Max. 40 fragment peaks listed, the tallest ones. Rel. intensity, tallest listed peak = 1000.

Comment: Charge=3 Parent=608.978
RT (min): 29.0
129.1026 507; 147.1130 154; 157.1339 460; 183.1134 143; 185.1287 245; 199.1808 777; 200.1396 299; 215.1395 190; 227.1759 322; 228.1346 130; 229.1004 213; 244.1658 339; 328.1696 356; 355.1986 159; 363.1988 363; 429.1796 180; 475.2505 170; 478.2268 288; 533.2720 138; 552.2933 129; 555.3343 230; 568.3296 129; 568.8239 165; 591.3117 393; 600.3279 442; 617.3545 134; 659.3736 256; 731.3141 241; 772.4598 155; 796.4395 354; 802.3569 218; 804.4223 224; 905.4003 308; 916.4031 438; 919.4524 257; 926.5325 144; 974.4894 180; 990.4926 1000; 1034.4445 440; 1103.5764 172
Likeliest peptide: KVPMVPSGINANEDEPK
Reliability: 0.90
Competing matches: none in contention
PTMs: none; Formula: C78H129N21O27S; Calculated mass: 1823.9087 Da; Matched intensity: 23%; Backbone bonds with an ion: 7 of 16; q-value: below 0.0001; Protein's organism: Photorhabdus laumondii; Order taken from the database: K1-V5, P6-G8, N12-E15
Fragment assignments:
129.1026 → y(1)-H2O
147.1130 → y(1)
244.1658 → y(2)
355.1986 → y(3)-H2O
555.3343 → b(5)
731.3141 → y(6)
796.4395 → b(8)
802.3569 → y(7)
916.4031 → y(8)

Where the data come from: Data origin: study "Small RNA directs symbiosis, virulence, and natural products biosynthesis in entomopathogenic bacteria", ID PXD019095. The sample was taken from Photorhabdus laumondii. The peptides result from digestion with trypsin. The instrument in this experiment was Q Exactive.